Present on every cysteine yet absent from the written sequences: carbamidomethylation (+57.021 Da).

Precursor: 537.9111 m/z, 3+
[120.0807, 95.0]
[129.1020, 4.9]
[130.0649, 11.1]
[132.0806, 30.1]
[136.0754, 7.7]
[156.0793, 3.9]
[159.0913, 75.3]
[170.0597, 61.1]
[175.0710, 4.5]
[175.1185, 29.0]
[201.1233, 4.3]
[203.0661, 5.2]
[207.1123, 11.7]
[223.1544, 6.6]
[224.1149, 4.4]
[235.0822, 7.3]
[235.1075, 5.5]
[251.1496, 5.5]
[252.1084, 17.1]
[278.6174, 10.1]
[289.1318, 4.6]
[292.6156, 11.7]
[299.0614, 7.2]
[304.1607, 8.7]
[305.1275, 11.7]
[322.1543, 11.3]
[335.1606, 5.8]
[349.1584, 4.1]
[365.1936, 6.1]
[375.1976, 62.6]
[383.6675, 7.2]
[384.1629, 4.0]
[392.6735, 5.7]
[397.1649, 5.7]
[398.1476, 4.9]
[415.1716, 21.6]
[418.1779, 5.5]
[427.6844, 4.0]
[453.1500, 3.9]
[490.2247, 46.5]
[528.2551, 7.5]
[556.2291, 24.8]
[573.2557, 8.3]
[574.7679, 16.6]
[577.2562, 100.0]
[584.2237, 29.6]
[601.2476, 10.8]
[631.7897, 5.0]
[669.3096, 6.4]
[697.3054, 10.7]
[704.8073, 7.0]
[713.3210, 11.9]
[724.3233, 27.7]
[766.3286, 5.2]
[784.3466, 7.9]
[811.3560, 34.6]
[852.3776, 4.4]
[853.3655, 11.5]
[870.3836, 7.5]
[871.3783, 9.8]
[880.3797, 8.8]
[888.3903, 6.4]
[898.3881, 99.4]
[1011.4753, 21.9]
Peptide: WYNHISSFSDAER, 0.99
Modifications: none | Molecular formula: C72H98N20O23 | Calculated monoisotopic mass: 1610.7114 Da | Bond coverage: 12 of 12 | Order not shown by the fragments: none
Fragment annotation: 120.0807 immonium F; 136.0754 immonium Y; 159.0913 immonium W; 175.0710 int(SS); 175.1185 y1; 201.1233 int(IS); 203.0661 int(SD); 207.1123 int(SF-CO); 223.1544 int(HI-CO); 224.1149 int(NH-CO); 235.1075 int(SF); 251.1496 int(HI); 252.1084 int(NH); 289.1318 y5^2; 292.6156 b4-NH3^2; 304.1607 y2; 322.1543 a2; 349.1584 b5-NH3^2; 365.1936 int(NHI); 375.1976 y3; 392.6735 b6-NH3^2; 415.1716 int(YNH); 490.2247 y4; 528.2551 int(YNHI); 573.2557 a4; 574.7679 y10^2; 577.2562 y5; 584.2237 b4-NH3; 601.2476 b4; 631.7897 y11^2; 697.3054 b5-NH3; 704.8073 y12-NH3^2; 713.3210 y12^2; 724.3233 y6; 784.3466 b6-NH3; 811.3560 y7; 870.3836 b7-H2O; 871.3783 b7-NH3; 880.3797 y8-H2O; 888.3903 b7; 898.3881 y8; 1011.4753 y9

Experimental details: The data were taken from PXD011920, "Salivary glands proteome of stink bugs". Conditions of this sample: material: salivary glands (mature females); extract: soluble protein, trypsin digest. Digestion protease: trypsin. For these measurements the instrument was Q Exactive Plus.